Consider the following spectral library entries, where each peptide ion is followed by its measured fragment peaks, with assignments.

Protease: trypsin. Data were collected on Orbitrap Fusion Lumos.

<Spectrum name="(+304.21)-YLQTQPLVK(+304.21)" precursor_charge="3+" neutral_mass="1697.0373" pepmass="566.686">
<msms>
  <pt mz="183.149" intensity="23" label="PL-CO internal"/>
  <pt mz="211.144" intensity="17" label="PL internal"/>
  <pt mz="212.103" intensity="9" label="QT-H2O internal"/>
  <pt mz="226.822" intensity="23"/>
  <pt mz="230.113" intensity="6" label="QT internal"/>
  <pt mz="230.170" intensity="10"/>
  <pt mz="275.670" intensity="7"/>
  <pt mz="291.185" intensity="6"/>
  <pt mz="305.214" intensity="11" label="whole tag"/>
  <pt mz="331.186" intensity="19"/>
  <pt mz="339.700" intensity="9"/>
  <pt mz="354.175" intensity="7"/>
  <pt mz="355.214" intensity="8"/>
  <pt mz="380.766" intensity="13" label="y4++"/>
  <pt mz="395.215" intensity="11"/>
  <pt mz="396.732" intensity="18"/>
  <pt mz="405.245" intensity="11"/>
  <pt mz="405.738" intensity="6"/>
  <pt mz="436.254" intensity="45"/>
  <pt mz="440.282" intensity="14" label="a1"/>
  <pt mz="451.319" intensity="93" label="y1"/>
  <pt mz="467.275" intensity="7"/>
  <pt mz="468.277" intensity="100" label="b1"/>
  <pt mz="550.387" intensity="76" label="y2"/>
  <pt mz="553.366" intensity="7" label="a2"/>
  <pt mz="581.361" intensity="87" label="b2"/>
  <pt mz="598.389" intensity="13"/>
  <pt mz="661.366" intensity="20"/>
  <pt mz="663.471" intensity="22" label="y3"/>
  <pt mz="681.424" intensity="8" label="a3"/>
  <pt mz="706.386" intensity="32"/>
  <pt mz="709.419" intensity="57" label="b3"/>
  <pt mz="760.524" intensity="68" label="y4"/>
  <pt mz="789.423" intensity="33"/>
  <pt mz="792.456" intensity="19" label="b4-H2O"/>
  <pt mz="810.466" intensity="19" label="b4"/>
  <pt mz="902.511" intensity="7"/>
  <pt mz="920.518" intensity="6" label="b5-H2O"/>
  <pt mz="938.525" intensity="21" label="b5"/>
  <pt mz="977.580" intensity="6"/>
</msms>
</Spectrum>
Estimated probability: 99%